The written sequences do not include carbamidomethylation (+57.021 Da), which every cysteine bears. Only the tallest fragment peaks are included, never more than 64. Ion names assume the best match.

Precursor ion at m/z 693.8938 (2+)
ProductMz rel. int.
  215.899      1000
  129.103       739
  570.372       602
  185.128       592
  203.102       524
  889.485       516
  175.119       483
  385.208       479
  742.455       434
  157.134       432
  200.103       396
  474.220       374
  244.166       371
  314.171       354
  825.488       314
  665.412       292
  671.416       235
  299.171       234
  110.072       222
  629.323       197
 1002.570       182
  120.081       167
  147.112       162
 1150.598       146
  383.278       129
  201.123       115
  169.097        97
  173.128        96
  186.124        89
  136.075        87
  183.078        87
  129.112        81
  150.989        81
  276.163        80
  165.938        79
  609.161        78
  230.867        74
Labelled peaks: y(1) (175.119), y(5) (570.372), y(6) (671.416), y(7) (742.455), y(8) (889.485), y(9) (1002.570), b(2) (185.128), b(3) (314.171), b(4) (385.208), y(8)-CH4SO (825.488), a(2) (157.134), R immonium (129.112)
Likeliest peptide: ALEALM[Oxidation]ATPGIKR
Confidence in the match: almost certain
Next best: none
Modified residues: oxidation on M6
Molecular formula: C60H107N17O18S
Precursor mass error: +2.1 ppm
Intensity explained: 44%
Protein's organism: Brachypodium distachyon
Order not shown by the fragments: A1-L2, P9-K12

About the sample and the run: The sample is from Brachypodium distachyon. Conditions of this sample: material: leaf; health: healthy; extract: co-immunoprecipitation eluate, in-gel trypsin digest. Digestion protease: trypsin. Acquisition was done on Q Exactive HF. Peaks come from MaxQuant's processed lists, in which most multiply charged fragments are given as 1+.